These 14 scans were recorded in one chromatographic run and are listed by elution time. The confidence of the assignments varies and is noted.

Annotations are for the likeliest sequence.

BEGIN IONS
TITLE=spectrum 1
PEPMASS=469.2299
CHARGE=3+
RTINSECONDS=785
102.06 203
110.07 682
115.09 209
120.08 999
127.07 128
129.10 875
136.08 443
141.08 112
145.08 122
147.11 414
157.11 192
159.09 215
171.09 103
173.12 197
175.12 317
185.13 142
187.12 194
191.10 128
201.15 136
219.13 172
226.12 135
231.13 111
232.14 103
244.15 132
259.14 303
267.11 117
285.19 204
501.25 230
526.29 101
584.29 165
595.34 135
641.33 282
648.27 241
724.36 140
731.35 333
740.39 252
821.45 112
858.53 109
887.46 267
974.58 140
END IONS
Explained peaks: 526.29 y4; 641.33 y5 +D; 740.39 y6 +V; 887.46 y7 +F; 648.27 b6-H2O; 102.06 immonium E; 110.07 immonium H; 120.08 immonium F
Assignment: VGNTM[Oxidation]FVDEHLK (85%) / something unlisted (15%)
Error: -2.0 ppm | Measured neutral mass: 1404.668 Da | Order taken from the database: V1-M5, E9-K12

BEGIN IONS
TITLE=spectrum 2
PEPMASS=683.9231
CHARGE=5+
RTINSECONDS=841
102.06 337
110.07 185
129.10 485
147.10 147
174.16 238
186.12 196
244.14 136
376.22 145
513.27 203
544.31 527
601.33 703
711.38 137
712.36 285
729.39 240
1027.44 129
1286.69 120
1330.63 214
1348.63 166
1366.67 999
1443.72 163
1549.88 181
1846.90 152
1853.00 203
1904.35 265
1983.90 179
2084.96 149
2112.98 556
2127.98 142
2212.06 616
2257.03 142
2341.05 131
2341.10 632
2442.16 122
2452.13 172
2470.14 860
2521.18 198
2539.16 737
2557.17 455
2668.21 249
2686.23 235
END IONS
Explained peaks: 376.22 y4; 544.31 y6 +PA; 601.33 y7 +G; 729.39 y8 +Q; 2084.96 y19; 1330.63 b11; 1443.72 b12 +L; 1846.90 b15 +HHE; 2112.98 b17 +HE; 2212.06 b18 +V; 2341.10 b19 +E; 2470.14 b20 +E; 2557.17 b21 +S; 2686.23 b22 +E; 711.38 y8-H2O; 712.36 y8-NH3; 2452.13 b20-H2O; 2539.16 b21-H2O; 2668.21 b22-H2O; 2442.16 a20; 102.06 immonium E; 110.07 immonium H
Assignment: NVHKEDVEHELLHHEHEVEESEQGPAGATK at M+1 (80%) / N[Deamidated]VHKEDVEHELLHHEHEVEESEQGPAGATK (5%)
The 1 Da shift has two readings: isotope or deamidation.
Measured neutral mass: 3414.579 Da (M+1 peak)

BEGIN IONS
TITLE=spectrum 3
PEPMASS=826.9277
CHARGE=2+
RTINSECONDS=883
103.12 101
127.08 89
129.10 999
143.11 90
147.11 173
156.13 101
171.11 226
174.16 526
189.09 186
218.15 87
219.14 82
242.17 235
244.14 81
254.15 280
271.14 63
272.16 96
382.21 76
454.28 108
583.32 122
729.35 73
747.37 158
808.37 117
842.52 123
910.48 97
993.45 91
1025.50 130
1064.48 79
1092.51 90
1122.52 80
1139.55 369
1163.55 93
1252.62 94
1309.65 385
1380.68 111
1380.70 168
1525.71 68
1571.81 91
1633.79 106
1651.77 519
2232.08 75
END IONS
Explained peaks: 218.15 y2 +AK; 454.28 y4 +HV; 583.32 y5 +E; 910.48 y8 +NNV; 1025.50 y9 +D; 1139.55 y10 +N; 1252.62 y11 +L; 1309.65 y12 +G; 1380.68 y13 +A; 747.37 y14 2+ +I; 272.16 b3 +ASI; 129.10 y1-H2O; 1122.52 y10-NH3; 254.15 b3-H2O; 382.21 b5-H2O
Assignment: ASIAGLNDNNVEHVAK at M+1 (99%)
Measured neutral mass: 1651.841 Da (M+1 peak) | Order taken from the database: A1-S2, N9-V11, H13-V14, A15-K16

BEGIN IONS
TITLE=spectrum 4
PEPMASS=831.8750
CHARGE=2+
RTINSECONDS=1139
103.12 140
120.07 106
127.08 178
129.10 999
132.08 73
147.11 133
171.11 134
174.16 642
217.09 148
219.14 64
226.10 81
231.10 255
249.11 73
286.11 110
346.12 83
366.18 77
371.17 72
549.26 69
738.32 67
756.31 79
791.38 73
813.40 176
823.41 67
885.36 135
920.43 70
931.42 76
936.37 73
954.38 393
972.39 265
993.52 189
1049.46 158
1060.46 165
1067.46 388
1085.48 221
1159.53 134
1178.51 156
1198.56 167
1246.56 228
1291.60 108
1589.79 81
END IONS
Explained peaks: 931.42 y9; 1060.46 y10 +E; 1159.53 y11 +V; 1246.56 y12 +S
Assignment: DSTISVEEN[Ammonia-loss]GVSAESR (35%) / something unlisted (65%)
Measured neutral mass: 1661.735 Da

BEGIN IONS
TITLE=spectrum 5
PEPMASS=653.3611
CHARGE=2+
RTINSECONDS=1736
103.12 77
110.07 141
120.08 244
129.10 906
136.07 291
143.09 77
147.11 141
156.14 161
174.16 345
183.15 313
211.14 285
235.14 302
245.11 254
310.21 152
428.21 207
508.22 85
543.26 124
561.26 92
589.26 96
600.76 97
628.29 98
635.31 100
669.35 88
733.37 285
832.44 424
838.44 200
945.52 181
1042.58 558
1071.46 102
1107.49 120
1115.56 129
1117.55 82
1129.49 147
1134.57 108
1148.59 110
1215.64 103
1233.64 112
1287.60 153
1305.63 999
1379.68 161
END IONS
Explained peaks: 733.37 y6; 832.44 y7 +V; 945.52 y8 +L; 1042.58 y9 +P; 129.10 y1-H2O; 235.14 a2; 136.07 immonium Y
Assignment: YVPLVTEEVQK at M+1 (90%)
Measured neutral mass: 1304.708 Da (M+1 peak) | Order taken from the database: Y1-V2, T6-K11

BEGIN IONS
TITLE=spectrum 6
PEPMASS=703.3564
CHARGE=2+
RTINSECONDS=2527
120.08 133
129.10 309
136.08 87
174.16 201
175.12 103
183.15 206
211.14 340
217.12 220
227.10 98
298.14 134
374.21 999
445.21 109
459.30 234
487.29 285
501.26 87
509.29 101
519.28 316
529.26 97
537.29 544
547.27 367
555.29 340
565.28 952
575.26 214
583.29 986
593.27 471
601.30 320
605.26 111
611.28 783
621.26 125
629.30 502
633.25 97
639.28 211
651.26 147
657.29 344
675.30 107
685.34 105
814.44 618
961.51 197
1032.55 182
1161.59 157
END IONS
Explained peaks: 814.44 y7; 961.51 y8 +F; 1032.55 y9 +A; 1161.59 y10 +E; 445.21 b4; 120.08 immonium F
Assignment: FPEAFPTVQVDR (85%) / something unlisted (15%)
Error: -3.9 ppm | Measured neutral mass: 1404.698 Da | Order taken from the database: F1-P2, P6-R12

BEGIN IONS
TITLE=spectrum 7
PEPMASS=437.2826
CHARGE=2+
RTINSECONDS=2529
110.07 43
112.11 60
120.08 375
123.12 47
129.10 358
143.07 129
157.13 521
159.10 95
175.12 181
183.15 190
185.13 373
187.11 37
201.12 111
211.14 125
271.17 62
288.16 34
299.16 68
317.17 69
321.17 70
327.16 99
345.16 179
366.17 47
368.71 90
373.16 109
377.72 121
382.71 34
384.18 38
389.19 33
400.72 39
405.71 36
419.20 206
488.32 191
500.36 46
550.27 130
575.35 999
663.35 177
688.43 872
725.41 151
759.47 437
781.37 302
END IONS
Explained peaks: 175.12 y1 +R; 488.32 y4 +SLI; 575.35 y5 +S; 688.43 y6 +I; 759.47 y7 +A; 185.13 b2 +LA; 271.17 y2-NH3; 157.13 a2; 201.12 internal IS; 288.16 internal ISS
Assignment: LAISSLIR at M+1 (99%)
Measured neutral mass: 872.551 Da (M+1 peak) | Order taken from the database: S5-I7

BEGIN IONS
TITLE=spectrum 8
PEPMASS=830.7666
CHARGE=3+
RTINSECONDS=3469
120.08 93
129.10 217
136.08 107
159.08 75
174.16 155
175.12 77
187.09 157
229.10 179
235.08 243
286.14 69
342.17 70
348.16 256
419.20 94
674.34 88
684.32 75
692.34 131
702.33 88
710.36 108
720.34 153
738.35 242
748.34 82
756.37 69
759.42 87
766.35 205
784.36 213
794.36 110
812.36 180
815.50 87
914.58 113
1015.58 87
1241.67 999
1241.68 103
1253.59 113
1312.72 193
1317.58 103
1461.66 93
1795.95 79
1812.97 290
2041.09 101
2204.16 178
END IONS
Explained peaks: 175.12 y1 +R; 815.50 y7; 914.58 y8 +V; 1812.97 y16; 2041.09 y18 +DL; 2204.16 y19 +Y; 286.14 b3 +DAV; 1795.95 y16-NH3; 756.37 b7-H2O; 136.08 immonium Y
Assignment: DAVYDLPHDGHQNIVTLLDVVR at M+1 (75%) / something unlisted (25%)
Measured neutral mass: 2489.278 Da (M+1 peak)

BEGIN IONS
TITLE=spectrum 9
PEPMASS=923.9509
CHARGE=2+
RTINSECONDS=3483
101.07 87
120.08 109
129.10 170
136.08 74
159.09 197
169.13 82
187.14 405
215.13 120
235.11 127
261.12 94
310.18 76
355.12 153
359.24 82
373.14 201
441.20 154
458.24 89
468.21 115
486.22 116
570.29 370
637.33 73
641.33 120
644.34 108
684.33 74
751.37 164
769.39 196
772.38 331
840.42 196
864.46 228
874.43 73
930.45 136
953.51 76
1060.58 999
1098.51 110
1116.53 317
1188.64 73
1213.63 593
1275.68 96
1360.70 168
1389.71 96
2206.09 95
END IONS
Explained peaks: 310.18 y2 +YK; 570.29 y4 +PY; 641.33 y5 +A; 769.39 y7 +GA; 840.42 y8 +A; 953.51 y9 +L; 1213.63 y11 +PY; 1360.70 y12 +F; 373.14 b3 +QED; 486.22 b4 +I; 355.12 b3-H2O; 468.21 b4-H2O; 1116.53 b10-H2O; 101.07 a1; 261.12 internal PY; 120.08 immonium F; 136.08 immonium Y
Assignment: QEDIFPYLAGAAPYYK at M+1 (90%)
Measured neutral mass: 1845.887 Da (M+1 peak) | Order taken from the database: Q1-D3, P6-Y7, G10-A11, P13-Y14, Y15-K16

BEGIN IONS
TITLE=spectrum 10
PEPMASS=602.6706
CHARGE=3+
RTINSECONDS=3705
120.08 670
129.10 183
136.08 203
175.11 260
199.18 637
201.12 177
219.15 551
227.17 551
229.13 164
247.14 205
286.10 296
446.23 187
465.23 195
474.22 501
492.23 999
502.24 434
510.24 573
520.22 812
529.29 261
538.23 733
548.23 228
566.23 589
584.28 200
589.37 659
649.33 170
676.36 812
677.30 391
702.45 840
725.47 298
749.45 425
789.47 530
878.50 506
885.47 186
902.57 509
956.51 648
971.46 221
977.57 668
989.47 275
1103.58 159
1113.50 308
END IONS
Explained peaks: 589.37 y5; 702.45 y6 +I; 902.57 y8 +SI; 989.47 b9; 971.46 b9-H2O
Assignment: AEHPEIPQSIISTLLR at M+2 (85%) / something unlisted (15%)
Measured neutral mass: 1804.990 Da (M+2 peak) | Order taken from the database: A1-Q8, S12-R16

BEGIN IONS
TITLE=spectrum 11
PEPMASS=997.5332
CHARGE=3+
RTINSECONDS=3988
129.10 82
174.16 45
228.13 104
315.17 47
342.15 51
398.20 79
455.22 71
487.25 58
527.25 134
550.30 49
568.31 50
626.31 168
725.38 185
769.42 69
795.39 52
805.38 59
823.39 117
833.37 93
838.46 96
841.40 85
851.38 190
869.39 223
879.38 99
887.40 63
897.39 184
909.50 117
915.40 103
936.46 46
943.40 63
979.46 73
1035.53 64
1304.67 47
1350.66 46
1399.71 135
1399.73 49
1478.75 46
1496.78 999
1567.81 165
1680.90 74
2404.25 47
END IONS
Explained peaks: 769.42 y7; 1399.73 y13; 1496.78 y14 +P; 1567.81 y15 +A; 1680.90 y16 +I; 315.17 b3 +LNS; 129.10 y1-H2O; 1478.75 y14-H2O; 455.22 b5-H2O; 568.31 b6-H2O; 398.20 internal PSNV; 527.25 internal PSNVE; 626.31 internal PSNVEV
Assignment: LNSASIPSNVEVVIAPPAAYLDHAVSLN[Deamidated]K (55%) / something unlisted (45%)
Measured neutral mass: 2989.578 Da

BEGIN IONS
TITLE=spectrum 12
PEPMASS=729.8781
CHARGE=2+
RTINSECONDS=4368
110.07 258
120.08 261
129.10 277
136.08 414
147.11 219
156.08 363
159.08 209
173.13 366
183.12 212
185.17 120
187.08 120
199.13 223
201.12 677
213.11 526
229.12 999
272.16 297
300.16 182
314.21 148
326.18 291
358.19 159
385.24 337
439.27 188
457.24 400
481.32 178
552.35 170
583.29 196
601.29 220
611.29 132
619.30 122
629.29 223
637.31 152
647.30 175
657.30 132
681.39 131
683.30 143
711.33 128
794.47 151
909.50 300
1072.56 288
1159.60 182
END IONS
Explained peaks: 156.08 y1 +H; 326.18 y3 +LG; 439.27 y4 +L; 552.35 y5 +L; 681.39 y6 +E; 794.47 y7 +L; 909.50 y8 +D; 1072.56 y9 +Y; 1159.60 y10 +S; 229.12 b2 +LD; 300.16 b3 +A; 201.12 a2; 272.16 a3; 110.07 immonium H; 136.08 immonium Y
Assignment: LDASYDLELLLGH (99%)
Error: +1.0 ppm | Measured neutral mass: 1457.742 Da | Order taken from the database: L1-D2, L11-G12

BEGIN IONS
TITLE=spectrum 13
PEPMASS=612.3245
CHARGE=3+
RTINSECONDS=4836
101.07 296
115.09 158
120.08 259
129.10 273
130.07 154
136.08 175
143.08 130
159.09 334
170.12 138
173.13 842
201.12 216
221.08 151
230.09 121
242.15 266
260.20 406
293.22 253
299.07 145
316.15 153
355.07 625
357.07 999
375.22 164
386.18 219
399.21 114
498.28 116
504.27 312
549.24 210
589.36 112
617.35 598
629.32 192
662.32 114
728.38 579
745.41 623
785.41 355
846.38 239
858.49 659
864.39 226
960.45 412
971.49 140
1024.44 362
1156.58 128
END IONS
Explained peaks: nothing assigned
Assignment: no confident match
Measured neutral mass: 1833.952 Da

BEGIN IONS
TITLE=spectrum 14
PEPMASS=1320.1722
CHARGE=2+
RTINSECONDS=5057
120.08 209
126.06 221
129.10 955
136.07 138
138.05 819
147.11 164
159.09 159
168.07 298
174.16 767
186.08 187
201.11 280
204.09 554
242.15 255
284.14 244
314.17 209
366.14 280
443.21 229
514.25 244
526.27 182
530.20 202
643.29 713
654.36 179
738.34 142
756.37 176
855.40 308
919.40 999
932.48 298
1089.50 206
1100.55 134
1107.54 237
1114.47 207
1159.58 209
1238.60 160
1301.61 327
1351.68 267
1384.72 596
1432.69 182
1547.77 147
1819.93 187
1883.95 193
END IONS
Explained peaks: 919.40 y7; 1089.50 y9 +GI; 1432.69 y12 +ITE; 1883.95 y17; 314.17 b3 +EAI; 443.21 b4 +E; 514.25 b5 +A; 643.29 b6 +E; 756.37 b7 +I; 855.40 y7-CH4SO; 136.07 immonium Y
Assignment: EAIEAEIPLAVAITEGIPQHDM[Oxidation]LY (80%) / EAIEAEIPLAVAITEGIP[Oxidation]QHDMLY (10%)
The doubt is over which residue is modified.
Measured neutral mass: 2638.330 Da

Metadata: Proteins were subjected to digestion with trypsin.